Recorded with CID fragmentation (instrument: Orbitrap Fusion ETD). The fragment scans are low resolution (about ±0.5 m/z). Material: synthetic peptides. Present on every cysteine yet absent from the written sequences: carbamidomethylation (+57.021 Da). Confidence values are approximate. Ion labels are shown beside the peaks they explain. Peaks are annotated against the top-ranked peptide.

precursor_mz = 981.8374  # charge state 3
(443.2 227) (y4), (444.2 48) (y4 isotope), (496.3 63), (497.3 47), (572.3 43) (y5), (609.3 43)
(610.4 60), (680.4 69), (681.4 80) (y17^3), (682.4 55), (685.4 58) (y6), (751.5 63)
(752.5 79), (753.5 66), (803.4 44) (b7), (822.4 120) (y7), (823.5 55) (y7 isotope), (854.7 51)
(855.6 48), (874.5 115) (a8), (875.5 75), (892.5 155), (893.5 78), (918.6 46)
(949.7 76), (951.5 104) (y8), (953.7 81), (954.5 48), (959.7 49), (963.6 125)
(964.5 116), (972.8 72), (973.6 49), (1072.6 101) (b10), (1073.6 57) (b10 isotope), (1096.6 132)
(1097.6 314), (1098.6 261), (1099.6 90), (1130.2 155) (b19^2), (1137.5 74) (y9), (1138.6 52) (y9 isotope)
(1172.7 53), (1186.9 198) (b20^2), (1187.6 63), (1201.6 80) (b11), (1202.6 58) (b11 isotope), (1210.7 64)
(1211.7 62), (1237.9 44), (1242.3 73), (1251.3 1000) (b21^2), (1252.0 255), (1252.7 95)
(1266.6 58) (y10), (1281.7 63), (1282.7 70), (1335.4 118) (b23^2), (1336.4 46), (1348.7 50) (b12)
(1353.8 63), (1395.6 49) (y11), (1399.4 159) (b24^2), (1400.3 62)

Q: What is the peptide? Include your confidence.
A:
#1 GLLTFRDVAVEFSLEEWEHLEPAQK (0.99)

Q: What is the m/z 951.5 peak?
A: m/z 951.5 is y8: the last 8 residues (EHLEPAQK), charge 1+.